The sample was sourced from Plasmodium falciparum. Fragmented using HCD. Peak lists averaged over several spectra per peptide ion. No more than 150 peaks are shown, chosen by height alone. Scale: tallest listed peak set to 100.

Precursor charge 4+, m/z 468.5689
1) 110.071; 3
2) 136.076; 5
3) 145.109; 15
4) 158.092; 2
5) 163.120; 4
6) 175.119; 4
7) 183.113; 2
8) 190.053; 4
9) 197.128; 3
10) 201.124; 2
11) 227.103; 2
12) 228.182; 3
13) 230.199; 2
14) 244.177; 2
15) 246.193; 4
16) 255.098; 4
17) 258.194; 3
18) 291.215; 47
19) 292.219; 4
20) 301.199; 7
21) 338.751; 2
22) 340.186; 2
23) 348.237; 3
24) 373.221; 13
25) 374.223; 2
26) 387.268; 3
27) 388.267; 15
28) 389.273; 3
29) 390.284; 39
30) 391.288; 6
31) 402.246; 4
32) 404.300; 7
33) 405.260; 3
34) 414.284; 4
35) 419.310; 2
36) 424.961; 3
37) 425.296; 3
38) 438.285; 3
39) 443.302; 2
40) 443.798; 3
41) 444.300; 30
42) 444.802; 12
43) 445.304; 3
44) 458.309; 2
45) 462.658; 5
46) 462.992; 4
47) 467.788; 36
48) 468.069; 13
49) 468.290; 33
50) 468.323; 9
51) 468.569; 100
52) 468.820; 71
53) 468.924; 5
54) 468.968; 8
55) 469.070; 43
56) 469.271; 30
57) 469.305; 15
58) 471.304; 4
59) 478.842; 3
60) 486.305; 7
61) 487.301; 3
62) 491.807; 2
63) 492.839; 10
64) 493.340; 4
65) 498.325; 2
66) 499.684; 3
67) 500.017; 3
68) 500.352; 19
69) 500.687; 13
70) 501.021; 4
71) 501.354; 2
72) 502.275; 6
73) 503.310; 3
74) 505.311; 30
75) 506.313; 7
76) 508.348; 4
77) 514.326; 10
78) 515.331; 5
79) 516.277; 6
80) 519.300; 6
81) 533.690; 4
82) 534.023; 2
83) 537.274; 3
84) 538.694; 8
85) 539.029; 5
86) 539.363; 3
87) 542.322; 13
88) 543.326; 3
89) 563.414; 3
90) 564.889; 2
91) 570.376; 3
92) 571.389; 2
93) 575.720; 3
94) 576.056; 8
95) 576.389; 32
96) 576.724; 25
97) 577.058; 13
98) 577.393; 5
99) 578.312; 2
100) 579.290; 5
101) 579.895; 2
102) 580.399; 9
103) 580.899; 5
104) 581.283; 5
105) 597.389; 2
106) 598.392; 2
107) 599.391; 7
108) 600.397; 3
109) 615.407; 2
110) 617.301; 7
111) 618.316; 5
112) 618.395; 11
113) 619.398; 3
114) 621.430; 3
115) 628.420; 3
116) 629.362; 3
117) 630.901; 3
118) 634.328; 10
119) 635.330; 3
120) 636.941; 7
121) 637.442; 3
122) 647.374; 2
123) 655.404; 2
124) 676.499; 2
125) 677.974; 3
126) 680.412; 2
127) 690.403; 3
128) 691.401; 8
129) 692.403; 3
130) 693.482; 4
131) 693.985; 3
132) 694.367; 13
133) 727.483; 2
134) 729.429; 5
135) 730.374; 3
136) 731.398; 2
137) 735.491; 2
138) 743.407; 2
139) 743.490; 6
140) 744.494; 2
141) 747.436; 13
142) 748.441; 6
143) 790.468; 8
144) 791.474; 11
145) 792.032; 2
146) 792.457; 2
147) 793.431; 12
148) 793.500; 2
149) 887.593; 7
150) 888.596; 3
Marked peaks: 291.215 (y1 +K[iTRAQ4plex]), 563.414 (y2 +K[iTRAQ4plex]), 676.499 (y3 +L), 338.751 (y3^2), 887.593 (y5 +PN), 444.300 (y5^2), 580.399 (y6^2 +K[iTRAQ4plex]), 387.268 (y6^3), 636.941 (y7^2 +I), 424.961 (y7^3), 693.482 (y8^2 +L), 462.658 (y8^3), 500.352 (y9^3 +I), 538.694 (y10^3 +D), 258.194 (b1 +[iTRAQ4plex]-I), 373.221 (b2 +D), 486.305 (b3 +I), 599.391 (b4 +L), 492.839 (b6^2 +IK[iTRAQ4plex]), 230.199 (a1), 458.309 (a3), 571.389 (a4), 468.569 (precursor^4), 597.389 (int(IK[iTRAQ4plex]PN)), 145.109 (intact tag), 292.219 (y1 M+1), 374.223 (b2 M+1), 425.296 (y7^3 M+1), 444.802 (y5^2 M+1), 445.304 (y5^2 M+2), 462.992 (y8^3 M+1), 468.820 (precursor^4 M+1), 469.070 (precursor^4 M+2), 487.301 (b3 M+1), 493.340 (b6^2 M+1), 500.687 (y9^3 M+1), 501.021 (y9^3 M+2), 501.354 (y9^3 M+3), 539.029 (y10^3 M+1), 539.363 (y10^3 M+2), 580.899 (y6^2 M+1), 598.392 (int(IK[iTRAQ4plex]PN) M+1), 600.397 (b4 M+1), 637.442 (y7^2 M+1), 693.985 (y8^2 M+1), 888.596 (y5 M+1)
Call: [iTRAQ4plex]-IDILIK[iTRAQ4plex]PNLK[iTRAQ4plex]K[iTRAQ4plex] [very high, 99%]
PTMs: an iTRAQ 4-plex tag on the N-terminus, an iTRAQ 4-plex tag on K6, an iTRAQ 4-plex tag on K10 and an iTRAQ 4-plex tag on K11 | Molecular formula: C77[13C]12H159N19[15N]4O19 | Explained intensity: 42% | Cleavages seen: 9 of 10 | Order not fixed by the main ion series: P7-N8